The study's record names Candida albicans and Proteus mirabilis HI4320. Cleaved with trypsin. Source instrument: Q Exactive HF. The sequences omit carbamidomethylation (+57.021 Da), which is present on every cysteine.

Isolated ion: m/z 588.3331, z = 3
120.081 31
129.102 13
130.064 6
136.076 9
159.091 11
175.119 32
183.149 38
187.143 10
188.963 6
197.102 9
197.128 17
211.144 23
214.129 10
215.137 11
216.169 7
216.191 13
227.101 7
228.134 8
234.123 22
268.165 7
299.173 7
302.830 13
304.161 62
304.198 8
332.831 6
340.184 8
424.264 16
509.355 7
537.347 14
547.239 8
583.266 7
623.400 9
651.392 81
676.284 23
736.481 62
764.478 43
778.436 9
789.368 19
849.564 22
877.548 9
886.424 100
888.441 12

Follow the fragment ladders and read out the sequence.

The 3+ precursor ion, m/z 588.3331, has neutral mass 1761.977 Da.

Start at 19.018 (water plus a proton) and follow the y series from the C-terminus:
y1 175.119: +156.101 = R
y2 304.161: +129.042 = E
y4 547.239: +243.078 = a gap consistent with D + Q, or E + N
y5 676.284: +129.045 = E
y6 789.368: +113.084 = L/I
y7 886.424: +97.056 = P
Gap from the last y ion to MH+: 876.56 = an unresolved gap

With a proton (1.007) as the starting point, the b ladder from the N-terminus reads:
b2 214.129: +213.122 = a gap consistent with G + R, or N + V
b4 424.264: +210.135 = a gap consistent with L/I + P
b5 537.347: +113.083 = L/I
b6 651.392: +114.045 = N
b7 764.478: +113.086 = L/I
b8 877.548: +113.070 = L/I

These steps get as far as [213.122 Da][210.135 Da]LNLLPLE[243.078 Da]ER, leaving the gaps open. Mass does not tell L from I, so L stands for either.

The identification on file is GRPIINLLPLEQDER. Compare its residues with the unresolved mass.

The gap of 213.122 is GR, calculated 213.123.
The gap of 210.135 is PI, calculated 210.137.
The gap of 243.078 is QD, calculated 243.086.
Calculated mass 1761.974 Da; observed 1761.977 Da.

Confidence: 0.99
Peak identities:
* 175.119 = y1
* 183.149 = int PI-CO
* 197.102 = b2-NH3
* 211.144 = int PI
* 214.129 = b2
* 228.134 = int IN
* 304.161 = y2
* 340.184 = int PLE
* 424.264 = b4
* 509.355 = a5
* 537.347 = b5
* 547.239 = y4
* 583.266 = int PLEQD
* 651.392 = b6
* 676.284 = y5
* 736.481 = a7
* 764.478 = b7
* 789.368 = y6
* 849.564 = a8
* 877.548 = b8
* 886.424 = y7